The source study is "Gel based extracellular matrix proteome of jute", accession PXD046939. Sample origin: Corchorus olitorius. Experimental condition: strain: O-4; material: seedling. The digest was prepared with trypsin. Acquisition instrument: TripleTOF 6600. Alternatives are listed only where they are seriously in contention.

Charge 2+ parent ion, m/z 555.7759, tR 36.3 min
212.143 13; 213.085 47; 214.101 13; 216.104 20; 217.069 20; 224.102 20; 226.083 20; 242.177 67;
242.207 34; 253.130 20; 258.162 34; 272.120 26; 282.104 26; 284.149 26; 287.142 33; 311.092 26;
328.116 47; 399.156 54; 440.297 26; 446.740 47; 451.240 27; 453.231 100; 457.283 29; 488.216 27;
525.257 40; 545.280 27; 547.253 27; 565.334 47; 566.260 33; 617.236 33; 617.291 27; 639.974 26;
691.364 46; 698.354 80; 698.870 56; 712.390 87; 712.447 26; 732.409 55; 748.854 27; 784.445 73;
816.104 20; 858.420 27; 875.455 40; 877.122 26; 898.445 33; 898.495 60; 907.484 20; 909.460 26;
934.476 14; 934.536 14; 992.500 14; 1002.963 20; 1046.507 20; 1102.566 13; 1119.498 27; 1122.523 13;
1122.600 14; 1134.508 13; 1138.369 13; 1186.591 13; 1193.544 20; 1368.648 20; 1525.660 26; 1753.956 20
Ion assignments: 213.085 b2+; 328.116 b3+; 399.156 b4+; 547.253 parent-NH3++; 565.334 y5+; 617.236 b6+; 712.390 y6+; 898.445 y8+
Plausible peptides:
  DPDAFAYAIK | 0.99
PTMs: none; Formula: C52H75N11O16; Calculated monoisotopic mass: 1109.5393 Da; Share of listed intensity explained: 18%; Bond coverage: 5 of 9; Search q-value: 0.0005; From protein: 3-dehydroquinate synthase, chloroplastic (COLO4_22462, A0A1R3ILT4); Residues: 296-305; Species: Corchorus olitorius; Order not shown by the fragments: D1-P2, Y7-K10